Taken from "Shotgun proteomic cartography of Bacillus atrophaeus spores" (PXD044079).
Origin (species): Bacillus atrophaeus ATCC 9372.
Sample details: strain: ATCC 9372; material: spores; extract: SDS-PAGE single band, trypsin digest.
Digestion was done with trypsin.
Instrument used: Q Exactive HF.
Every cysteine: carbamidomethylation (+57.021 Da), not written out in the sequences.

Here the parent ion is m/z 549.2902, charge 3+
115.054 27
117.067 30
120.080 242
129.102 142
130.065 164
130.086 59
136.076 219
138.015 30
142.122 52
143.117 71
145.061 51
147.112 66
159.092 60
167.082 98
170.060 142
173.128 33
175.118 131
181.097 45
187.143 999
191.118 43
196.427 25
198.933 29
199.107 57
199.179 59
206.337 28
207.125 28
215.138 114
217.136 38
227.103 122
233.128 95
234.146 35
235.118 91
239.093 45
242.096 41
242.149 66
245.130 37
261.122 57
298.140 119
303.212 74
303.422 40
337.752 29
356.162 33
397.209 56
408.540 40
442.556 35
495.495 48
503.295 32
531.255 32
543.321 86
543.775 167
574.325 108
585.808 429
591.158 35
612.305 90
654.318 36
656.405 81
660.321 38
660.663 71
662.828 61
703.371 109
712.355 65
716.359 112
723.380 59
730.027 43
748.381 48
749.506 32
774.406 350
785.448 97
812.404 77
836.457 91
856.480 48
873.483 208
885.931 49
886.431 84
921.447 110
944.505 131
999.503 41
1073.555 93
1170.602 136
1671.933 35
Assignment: TIGGFPEAVAEAAEKR (0.99)
PTMs: none | Elemental formula: C72H116N20O24 | Theoretical neutral mass: 1644.8471 Da | Intensity explained: 49% | Bond coverage: 11 of 15 | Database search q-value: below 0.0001 | Species: Bacillus atrophaeus | Neutral mass: 1644.849 Da
Assigned peaks:
120.080 → Imm-F
175.118 → y1+
187.143 → a2+
199.107 → int PE-CO
215.138 → b2+
227.103 → int PE
298.140 → int PEA
303.212 → y2+
397.209 → int PEAV
503.295 → y4+
574.325 → y5+
585.808 → y11++
703.371 → y6+
716.359 → y14++
774.406 → y7+
873.483 → y8+
944.505 → y9+
1073.555 → y10+
1170.602 → y11+
Likely co-fragmented peptide: AGLAEISLPAR/2 at m/z 549.32, with b3+ 242.149, y5+ 543.321, y6+ 656.405, y7+ 785.448, y8+ 856.480